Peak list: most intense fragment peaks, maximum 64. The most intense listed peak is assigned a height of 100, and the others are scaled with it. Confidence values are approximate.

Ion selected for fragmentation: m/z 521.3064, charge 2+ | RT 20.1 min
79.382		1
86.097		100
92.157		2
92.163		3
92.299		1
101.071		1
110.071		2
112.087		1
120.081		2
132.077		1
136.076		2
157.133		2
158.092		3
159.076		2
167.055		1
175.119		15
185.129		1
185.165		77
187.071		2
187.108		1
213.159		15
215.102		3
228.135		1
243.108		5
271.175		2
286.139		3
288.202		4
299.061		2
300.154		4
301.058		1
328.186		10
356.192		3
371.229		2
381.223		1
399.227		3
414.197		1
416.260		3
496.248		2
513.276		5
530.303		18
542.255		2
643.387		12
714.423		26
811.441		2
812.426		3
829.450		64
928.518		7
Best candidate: LVDAINQLR
ID confidence: confident
Chemical formula: C45H80N14O14 | Theoretical neutral mass: 1040.5978 Da | Mass error: +0.4 ppm | Bond coverage: 8 of 8 | Residues the ladder does not order: none
Peak labels: 86.097 (imm(L/I)), 101.071 (imm(Q)), 112.087 (imm(R-NH3)), 157.133 (internal AI-CO), 158.092 (y1-NH3), 159.076 (internal DA-CO), 175.119 (y1), 185.129 (internal AI), 185.165 (a2), 187.071 (internal DA), 187.108 (internal VD-CO), 213.159 (b2), 215.102 (internal VD), 228.135 (internal IN), 243.108 (internal NQ), 271.175 (y2-NH3), 286.139 (internal VDA), 288.202 (y2), 300.154 (internal DAI), 328.186 (b3), 356.192 (internal INQ), 371.229 (a4), 399.227 (b4), 414.197 (internal DAIN), 416.260 (y3), 513.276 (y4-NH3), 530.303 (y4), 643.387 (y5), 714.423 (y6), 811.441 (y7-H2O), 812.426 (y7-NH3), 829.450 (y7), 928.518 (y8)

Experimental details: Three runs acquired in data-dependent mode are present. For digestion, trypsin was used. Fragmentation = HCD.